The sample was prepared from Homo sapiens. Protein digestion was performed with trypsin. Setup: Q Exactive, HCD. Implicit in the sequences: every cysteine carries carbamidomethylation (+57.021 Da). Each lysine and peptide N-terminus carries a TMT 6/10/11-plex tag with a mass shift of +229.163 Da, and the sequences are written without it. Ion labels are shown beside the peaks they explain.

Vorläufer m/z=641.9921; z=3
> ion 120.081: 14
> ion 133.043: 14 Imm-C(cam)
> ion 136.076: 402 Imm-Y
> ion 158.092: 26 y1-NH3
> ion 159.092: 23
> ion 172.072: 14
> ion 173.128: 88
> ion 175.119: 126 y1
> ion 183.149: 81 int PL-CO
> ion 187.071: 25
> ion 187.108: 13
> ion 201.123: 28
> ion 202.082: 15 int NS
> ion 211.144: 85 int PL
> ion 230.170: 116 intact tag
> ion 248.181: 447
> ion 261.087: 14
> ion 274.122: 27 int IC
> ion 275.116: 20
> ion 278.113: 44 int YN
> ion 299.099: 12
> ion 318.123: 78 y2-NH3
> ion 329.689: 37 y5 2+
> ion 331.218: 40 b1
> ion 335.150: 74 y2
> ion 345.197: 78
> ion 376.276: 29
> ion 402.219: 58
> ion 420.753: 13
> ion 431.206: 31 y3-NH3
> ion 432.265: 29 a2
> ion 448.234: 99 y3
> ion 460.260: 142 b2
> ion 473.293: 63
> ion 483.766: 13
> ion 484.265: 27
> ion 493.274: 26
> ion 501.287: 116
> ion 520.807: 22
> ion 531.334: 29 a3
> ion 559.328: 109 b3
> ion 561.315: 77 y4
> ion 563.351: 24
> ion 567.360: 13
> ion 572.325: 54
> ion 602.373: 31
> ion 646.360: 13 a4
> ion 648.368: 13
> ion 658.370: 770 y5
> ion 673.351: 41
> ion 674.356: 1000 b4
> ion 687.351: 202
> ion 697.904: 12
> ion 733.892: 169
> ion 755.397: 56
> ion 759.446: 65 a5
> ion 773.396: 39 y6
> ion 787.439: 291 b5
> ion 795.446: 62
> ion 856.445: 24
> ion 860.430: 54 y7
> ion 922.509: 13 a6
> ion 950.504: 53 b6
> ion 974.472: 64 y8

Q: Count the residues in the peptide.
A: 14 residues.

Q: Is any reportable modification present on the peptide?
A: No reportable modification.

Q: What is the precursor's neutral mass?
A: 1922.954 Da, obtained as 3 × (m/z − 1.00728).

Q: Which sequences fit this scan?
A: TEVDIYNSDPLICR 99%